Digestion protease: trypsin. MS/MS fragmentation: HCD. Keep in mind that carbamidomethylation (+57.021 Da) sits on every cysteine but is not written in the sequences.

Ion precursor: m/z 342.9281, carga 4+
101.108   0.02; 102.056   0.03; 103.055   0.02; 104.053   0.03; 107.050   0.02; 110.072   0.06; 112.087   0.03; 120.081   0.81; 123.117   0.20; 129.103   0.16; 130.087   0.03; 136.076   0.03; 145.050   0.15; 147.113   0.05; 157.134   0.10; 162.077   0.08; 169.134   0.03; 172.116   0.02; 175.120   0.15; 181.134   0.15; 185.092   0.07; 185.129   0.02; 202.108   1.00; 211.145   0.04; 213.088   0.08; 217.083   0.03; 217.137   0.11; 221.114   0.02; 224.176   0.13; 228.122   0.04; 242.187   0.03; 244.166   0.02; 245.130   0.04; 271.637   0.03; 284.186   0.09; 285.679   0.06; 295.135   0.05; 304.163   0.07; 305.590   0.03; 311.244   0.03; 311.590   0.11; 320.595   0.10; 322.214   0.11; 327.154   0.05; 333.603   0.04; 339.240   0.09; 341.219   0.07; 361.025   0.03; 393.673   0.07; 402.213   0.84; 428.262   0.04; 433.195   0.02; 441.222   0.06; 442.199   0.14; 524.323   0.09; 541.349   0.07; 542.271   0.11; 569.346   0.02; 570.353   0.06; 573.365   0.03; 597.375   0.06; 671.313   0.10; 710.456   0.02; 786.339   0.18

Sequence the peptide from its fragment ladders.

Precursor (4+) at m/z 342.9281: neutral mass 1367.683 Da.

y-ion ladder, read starting at the C-terminus, from H2O plus a proton (19.018):
y1 175.120: +156.102 = R
y2 304.163: +129.043 = E
y3 441.222: +137.059 = H
y4 542.271: +101.049 = T
y5 671.313: +129.042 = E
y6 786.339: +115.026 = D
The whole peptide (MH+) lies 582.35 above the last y ion, matching an unassigned stretch

b ions: N-terminus first, starting mass one proton (1.007):
b2 242.187: +241.180 = a gap that could be K + L/I
b3 339.240: +97.053 = P

From b 339.240, y 786.339 and the neutral mass: 244.12 = a gap that could be F + P, or L/I + M

Putting the steps together: {241.180}P{244.12}DETHER. This is not a full sequence.

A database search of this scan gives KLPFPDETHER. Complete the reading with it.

241.180 Da is KL, whose residues add up to 241.179.
244.12 Da is FP, whose residues add up to 244.121.
The peptide's calculated mass is 1367.683 Da.

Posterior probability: 0.99
Fragment annotation: {"175.120": "y1", "304.163": "y2", "441.222": "y3", "221.114": "y3++", "542.271": "y4", "271.637": "y4++", "671.313": "y5", "786.339": "y6", "393.673": "y6++", "442.199": "y7++", "295.135": "y7+++", "242.187": "b2", "339.240": "b3", "327.154": "y5-H2O++", "433.195": "y7-H2O++", "224.176": "b2-H2O", "322.214": "b3-NH3", "101.108": "a1", "311.244": "a3", "102.056": "immonium E", "110.072": "immonium H", "112.087": "immonium R-NH3", "120.081": "immonium F"}